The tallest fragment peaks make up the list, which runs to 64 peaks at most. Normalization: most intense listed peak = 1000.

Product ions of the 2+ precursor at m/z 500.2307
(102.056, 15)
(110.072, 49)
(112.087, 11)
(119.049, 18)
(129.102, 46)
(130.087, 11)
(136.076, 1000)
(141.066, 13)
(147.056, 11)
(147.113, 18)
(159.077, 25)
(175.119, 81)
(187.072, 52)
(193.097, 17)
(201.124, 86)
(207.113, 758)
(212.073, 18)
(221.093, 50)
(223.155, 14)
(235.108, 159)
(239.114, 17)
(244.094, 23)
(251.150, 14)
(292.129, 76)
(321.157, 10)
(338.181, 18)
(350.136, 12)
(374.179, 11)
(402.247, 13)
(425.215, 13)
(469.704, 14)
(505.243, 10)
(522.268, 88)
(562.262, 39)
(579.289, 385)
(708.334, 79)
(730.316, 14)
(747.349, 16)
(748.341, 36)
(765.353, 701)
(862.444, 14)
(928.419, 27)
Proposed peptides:
1) AYGEGPSYR (0.99)
Theoretical neutral mass: 998.4458 Da
Mass error: +1.1 ppm
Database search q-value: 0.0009
Termini: one end was not made by the enzyme
Order taken from the database: none
Matched peaks:
imm. Y: 136.076
a(2): 207.113
y(7): 765.353
y(5): 579.289
b(2): 235.108
y(4): 522.268
y(1): 175.119
y(6): 708.334
b(3): 292.129
internal GE: 187.072
internal YG: 221.093
y(5)-NH3: 562.262
y(8): 928.419
internal GE-CO: 159.077
internal GEG: 244.094
y(2): 338.181
internal YG-CO: 193.097
y(7)-H2O: 747.349
imm. E: 102.056
y(3): 425.215
internal YGE: 350.136
y(7)-H2O++: 374.179
imm. R-NH3: 112.087
y(4)-NH3: 505.243
y(2)-NH3: 321.157

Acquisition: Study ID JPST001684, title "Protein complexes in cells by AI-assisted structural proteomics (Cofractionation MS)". Species of origin: Bacillus subtilis subsp. subtilis str. 168. The enzyme used for digestion was trypsin. Spectra from Q Exactive.